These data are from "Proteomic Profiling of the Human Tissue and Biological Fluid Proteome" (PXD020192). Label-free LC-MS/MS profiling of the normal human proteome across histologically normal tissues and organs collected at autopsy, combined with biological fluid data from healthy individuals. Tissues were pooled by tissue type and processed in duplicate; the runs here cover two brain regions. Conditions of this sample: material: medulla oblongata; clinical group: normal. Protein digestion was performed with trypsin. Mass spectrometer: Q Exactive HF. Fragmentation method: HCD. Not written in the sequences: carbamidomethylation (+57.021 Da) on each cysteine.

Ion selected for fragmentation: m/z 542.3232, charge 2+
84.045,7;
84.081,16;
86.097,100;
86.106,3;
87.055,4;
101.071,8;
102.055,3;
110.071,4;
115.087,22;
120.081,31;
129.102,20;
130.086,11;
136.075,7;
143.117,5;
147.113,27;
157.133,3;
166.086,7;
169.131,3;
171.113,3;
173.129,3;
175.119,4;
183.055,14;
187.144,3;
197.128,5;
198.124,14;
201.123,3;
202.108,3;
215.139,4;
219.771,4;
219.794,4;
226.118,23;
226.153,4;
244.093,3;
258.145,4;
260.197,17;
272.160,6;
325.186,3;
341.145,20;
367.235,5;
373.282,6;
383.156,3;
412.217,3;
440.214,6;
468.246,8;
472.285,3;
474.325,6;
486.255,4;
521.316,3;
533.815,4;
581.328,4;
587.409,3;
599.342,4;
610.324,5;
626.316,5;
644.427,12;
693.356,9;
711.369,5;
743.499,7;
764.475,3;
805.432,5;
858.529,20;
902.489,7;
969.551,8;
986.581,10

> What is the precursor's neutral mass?
1082.632 Da, the result of (m/z minus 1.00728) times 2.

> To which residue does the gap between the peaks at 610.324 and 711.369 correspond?
Subtraction gives 101.045, which matches the residue mass of threonine (T) (101.048).

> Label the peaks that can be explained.
147.113 (y1+) | 260.197 (y2+) | 373.282 (y3+) | 474.325 (y4+) | 587.409 (y5+) | 644.427 (y6+) | 743.499 (y7+) | 858.529 (y8+) | 986.581 (y9+) | 226.118 (b2+) | 341.145 (b3+) | 440.214 (b4+) | 610.324 (b6+) | 711.369 (b7+) | 129.102 (y1-H2O+) | 130.086 (y1-NH3+) | 969.551 (y9-NH3+) | 693.356 (b7-H2O+) | 198.124 (a2+) | 412.217 (a4+) | 533.815 (prec-NH3++) | 143.117 (int GL-CO) | 171.113 (int GL) | 187.144 (int LT-CO) | 197.128 (int LT-H2O) | 215.139 (int LT) | 244.093 (int QD) | 272.160 (int GLT) | 84.045 (immonium Q-NH3) | 84.081 (immonium K-NH3) | 86.097 (immonium L/I) | 101.071 (immonium Q)

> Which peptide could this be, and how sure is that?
{"PQDVGLTILK": "99%"}

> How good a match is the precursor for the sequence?
Computed m/z 542.3241, giving -1.6 ppm error.